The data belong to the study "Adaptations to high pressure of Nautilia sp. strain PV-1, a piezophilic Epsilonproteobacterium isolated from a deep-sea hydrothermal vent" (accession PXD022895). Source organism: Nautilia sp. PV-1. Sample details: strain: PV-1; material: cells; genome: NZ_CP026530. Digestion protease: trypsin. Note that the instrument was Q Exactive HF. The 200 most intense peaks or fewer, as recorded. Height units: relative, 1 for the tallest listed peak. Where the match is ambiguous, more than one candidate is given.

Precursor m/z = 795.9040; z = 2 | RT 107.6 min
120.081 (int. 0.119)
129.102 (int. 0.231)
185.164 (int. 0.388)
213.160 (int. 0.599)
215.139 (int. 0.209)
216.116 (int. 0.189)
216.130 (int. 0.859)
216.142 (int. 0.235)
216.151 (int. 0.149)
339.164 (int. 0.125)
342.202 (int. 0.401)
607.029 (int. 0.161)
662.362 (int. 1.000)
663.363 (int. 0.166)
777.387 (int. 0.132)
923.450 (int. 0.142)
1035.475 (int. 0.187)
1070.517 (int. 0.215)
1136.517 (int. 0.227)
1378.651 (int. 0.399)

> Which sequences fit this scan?
1) IVEITEEDPLYNR, 0.99

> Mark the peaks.
662.36: y5, 777.39: y6, 1035.48: y8, 1136.52: y9, 1378.65: y11, 213.16: b2, 342.20: b3, 185.16: a2, 215.14: int IT, 663.36: y5 isotope